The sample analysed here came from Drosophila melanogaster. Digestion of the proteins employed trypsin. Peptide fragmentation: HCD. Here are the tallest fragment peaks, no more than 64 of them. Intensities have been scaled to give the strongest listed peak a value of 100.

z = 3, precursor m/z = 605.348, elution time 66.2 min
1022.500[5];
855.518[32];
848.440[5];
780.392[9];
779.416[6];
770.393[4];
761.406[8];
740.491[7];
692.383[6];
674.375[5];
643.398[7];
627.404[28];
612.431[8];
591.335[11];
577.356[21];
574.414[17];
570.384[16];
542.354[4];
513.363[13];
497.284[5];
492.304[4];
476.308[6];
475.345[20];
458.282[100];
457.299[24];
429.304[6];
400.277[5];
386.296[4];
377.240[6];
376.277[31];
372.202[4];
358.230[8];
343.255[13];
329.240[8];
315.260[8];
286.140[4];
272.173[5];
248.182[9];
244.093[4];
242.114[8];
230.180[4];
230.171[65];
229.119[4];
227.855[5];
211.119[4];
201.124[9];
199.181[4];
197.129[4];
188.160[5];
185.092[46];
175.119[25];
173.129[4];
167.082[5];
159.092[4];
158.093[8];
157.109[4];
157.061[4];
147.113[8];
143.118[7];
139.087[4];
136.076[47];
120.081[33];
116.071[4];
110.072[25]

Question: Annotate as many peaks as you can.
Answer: y1 +K[TMT6plex] 376.277 | y2 +V 475.345 | y3 +V 574.414 | b1 +[TMT6plex]-F 377.240 | b2 +V 476.308 | b3 +D 591.335 | b4 +T 692.383 | b5 +S 779.416 | b4-H2O 674.375 | b5-H2O 761.406 | b6-H2O 848.440 | b8-H2O 1022.500 | F immonium 120.081 | intact tag 230.171

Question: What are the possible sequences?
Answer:
  [TMT6plex]-FVDTSSSSSLVVK[TMT6plex] (confidence 0.99)

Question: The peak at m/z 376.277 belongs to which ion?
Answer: At m/z 376.277 the ion is y1, which denotes the last residue (K), charge 1+.